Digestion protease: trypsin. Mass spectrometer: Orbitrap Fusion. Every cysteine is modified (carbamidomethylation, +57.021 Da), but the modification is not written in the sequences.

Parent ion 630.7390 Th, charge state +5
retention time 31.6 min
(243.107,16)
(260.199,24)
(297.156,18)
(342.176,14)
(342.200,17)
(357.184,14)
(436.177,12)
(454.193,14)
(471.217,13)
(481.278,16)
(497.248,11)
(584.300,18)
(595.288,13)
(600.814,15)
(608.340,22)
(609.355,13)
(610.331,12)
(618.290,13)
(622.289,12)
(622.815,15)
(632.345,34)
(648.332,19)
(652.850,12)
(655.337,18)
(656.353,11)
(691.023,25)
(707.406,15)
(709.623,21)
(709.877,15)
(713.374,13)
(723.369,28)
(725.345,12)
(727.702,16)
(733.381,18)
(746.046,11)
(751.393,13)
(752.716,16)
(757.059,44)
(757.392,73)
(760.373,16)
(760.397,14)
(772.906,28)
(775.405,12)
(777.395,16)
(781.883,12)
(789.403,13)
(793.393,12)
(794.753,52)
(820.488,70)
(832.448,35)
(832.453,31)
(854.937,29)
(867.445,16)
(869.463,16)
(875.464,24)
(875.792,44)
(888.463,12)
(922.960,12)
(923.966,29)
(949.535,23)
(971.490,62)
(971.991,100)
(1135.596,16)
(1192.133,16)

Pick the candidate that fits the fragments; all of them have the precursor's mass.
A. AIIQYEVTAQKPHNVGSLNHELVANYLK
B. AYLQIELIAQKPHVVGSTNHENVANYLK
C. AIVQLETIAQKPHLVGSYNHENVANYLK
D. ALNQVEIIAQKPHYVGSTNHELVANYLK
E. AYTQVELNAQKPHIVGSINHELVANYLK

The answer is ALNQVEIIAQKPHYVGSTNHELVANYLK, option D. Looking at matched b and y ions, we get 8 for A, 3 for B, 4 for C, 17 for D and 8 for E.

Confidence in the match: 0.99
Fragment matches:
y17 2+ isotope	971.991
y20 3+ isotope	757.392
y7	820.488
y17 2+	971.490
y21 3+	794.753
y23 3+ isotope	875.792
y20 3+	757.059
y22 3+	832.453
y13 2+	723.369
y14 2+	772.906
y23 3+	875.464
y2	260.199
y8	949.535
y5	608.340
b6	655.337
y19 3+	733.381
internal VEI	342.200
b21 3+	777.395
y6	707.406
y10 2+	600.814
internal NQV	342.176
internal NQVE	471.217
b7-NH3	751.393
y16 2+	922.960
internal PHYV	497.248